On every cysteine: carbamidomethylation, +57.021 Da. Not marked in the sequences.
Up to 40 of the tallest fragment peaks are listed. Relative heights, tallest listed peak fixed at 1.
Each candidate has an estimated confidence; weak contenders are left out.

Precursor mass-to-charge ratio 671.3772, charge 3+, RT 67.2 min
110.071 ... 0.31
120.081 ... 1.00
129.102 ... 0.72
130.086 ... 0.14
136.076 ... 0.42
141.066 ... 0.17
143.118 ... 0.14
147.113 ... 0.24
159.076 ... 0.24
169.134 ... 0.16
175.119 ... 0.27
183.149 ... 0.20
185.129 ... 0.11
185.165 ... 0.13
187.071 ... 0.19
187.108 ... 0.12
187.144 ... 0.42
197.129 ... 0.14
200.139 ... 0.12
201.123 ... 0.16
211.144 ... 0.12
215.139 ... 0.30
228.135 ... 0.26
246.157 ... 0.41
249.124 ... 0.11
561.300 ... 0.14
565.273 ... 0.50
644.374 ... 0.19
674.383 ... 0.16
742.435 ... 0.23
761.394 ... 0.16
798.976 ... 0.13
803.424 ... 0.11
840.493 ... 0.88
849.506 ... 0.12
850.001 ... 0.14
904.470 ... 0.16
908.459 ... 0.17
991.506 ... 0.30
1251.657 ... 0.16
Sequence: GEQTLTFGPLKPVGLIDAR 0.90
Molecular formula: C91H150N24O27
Mass error: -0.2 ppm
Intensity explained: 38%
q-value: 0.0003
Order taken from the database: G1-E2, T6-K11, P12-V13, G14-D17
Identified fragments:
- y1, 175.12
- y2, 246.16
- y6, 644.37
- y8, 840.49
- y14(2+), 742.44
- y15(2+), 798.98
- y16(2+), 849.51
- b2, 187.07
- a2, 159.08
- imm(F), 120.08
- y16(2+) isotope, 850.00

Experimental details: The proteins had been digested by trypsin. MS instrument: Orbitrap Exploris 480 | fragmentation: HCD.